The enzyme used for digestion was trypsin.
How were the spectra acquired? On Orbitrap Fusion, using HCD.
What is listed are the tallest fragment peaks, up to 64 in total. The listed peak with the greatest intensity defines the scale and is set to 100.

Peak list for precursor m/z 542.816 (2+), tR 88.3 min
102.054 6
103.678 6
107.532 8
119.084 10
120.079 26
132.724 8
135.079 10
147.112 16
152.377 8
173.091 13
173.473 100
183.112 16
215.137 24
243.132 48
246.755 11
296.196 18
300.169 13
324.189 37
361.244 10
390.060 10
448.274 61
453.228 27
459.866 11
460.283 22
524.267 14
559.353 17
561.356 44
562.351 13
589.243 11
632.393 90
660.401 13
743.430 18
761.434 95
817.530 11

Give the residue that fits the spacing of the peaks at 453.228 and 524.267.
The gap comes to 71.039. The residue that fits is alanine (A), residue mass 71.037.

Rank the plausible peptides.
(pyro)-QVIEAISTLK, confident, 99%

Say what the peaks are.
102.054 is immonium E | 147.112 is y1 | 183.112 is a2 | 215.137 is TL internal | 243.132 is IE internal | 296.196 is a3 | 324.189 is b3 | 361.244 is y3 | 448.274 is y4 | 453.228 is b4 | 524.267 is b5 | 561.356 is y5 | 632.393 is y6 | 743.430 is y7-H2O | 761.434 is y7

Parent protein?
Collagen alpha-6(VI) chain (H4Q32_017381, A0ABQ8LZM1), residues 982 to 991.